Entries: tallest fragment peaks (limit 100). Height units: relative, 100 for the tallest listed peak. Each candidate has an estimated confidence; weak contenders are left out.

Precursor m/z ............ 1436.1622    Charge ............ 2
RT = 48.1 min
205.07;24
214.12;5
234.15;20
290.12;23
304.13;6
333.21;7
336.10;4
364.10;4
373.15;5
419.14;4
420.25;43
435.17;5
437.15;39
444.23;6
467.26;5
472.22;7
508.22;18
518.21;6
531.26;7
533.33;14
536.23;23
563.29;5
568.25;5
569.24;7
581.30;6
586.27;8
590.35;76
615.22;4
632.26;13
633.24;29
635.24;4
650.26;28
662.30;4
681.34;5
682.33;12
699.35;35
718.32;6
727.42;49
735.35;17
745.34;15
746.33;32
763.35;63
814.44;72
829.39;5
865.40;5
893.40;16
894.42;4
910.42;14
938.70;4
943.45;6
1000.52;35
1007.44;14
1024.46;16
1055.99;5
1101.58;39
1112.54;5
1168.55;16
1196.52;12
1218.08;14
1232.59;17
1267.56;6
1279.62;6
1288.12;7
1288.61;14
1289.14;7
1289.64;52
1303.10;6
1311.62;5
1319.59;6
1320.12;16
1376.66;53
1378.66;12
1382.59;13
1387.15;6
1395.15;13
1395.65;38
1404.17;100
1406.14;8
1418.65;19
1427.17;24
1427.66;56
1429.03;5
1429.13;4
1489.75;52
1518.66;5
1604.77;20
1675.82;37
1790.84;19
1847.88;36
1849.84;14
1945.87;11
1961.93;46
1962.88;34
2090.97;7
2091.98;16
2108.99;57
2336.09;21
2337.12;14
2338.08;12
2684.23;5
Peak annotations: {"234.15": "y2", "333.21": "y3", "420.25": "y4", "533.33": "y5", "590.35": "y6", "727.42": "y7", "814.44": "y8", "1000.52": "y9", "1101.58": "y10", "1232.59": "y11", "1289.64": "y12", "1376.66": "y13", "1489.75": "y14", "1604.77": "y15", "1675.82": "y16", "1790.84": "y17", "1847.88": "y18", "1961.93": "y19", "2108.99": "y20", "2336.09": "y22", "1168.55": "y22++", "1218.08": "y23++", "1320.12": "y25++", "290.12": "b3", "437.15": "b4", "536.23": "b5", "650.26": "b6", "763.35": "b7", "910.42": "b8", "1024.46": "b9", "1196.52": "b11", "1267.56": "b12", "1382.59": "b13", "1319.59": "b25++", "2090.97": "y20-H2O", "2091.98": "y20-NH3", "1288.12": "y25-CH4SO++", "1311.62": "y25-NH3++", "373.15": "b4-CH4SO", "419.14": "b4-H2O", "472.22": "b5-CH4SO", "518.21": "b5-H2O", "586.27": "b6-CH4SO", "632.26": "b6-H2O", "633.24": "b6-NH3", "699.35": "b7-CH4SO", "745.34": "b7-H2O", "746.33": "b7-NH3", "893.40": "b8-NH3", "1007.44": "b9-NH3", "508.22": "a5", "735.35": "a7", "1404.17": "parent-CH4SO++", "1427.17": "parent-H2O++", "1427.66": "parent-NH3++", "205.07": "int GM[+15.9949]", "214.12": "int VN", "304.13": "int GM[+15.9949]V", "336.10": "int MGM[+15.9949]", "435.17": "int MGM[+15.9949]V", "1288.61": "y25-CH4SO++ 13C"}
Rank 1: TMGM[+15.9949]VNIFNGDADLSGMTWSHGLSVSK, probability 0.98
Modified residues: oxidation on M4; Calculated monoisotopic mass: 2870.3037 Da; Backbone bonds with an ion: 24 of 26; Stretches of unproven order: T1-M2, S26-K27

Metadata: Organism(s): Homo sapiens. Digested with trypsin. The fragmentation method was HCD.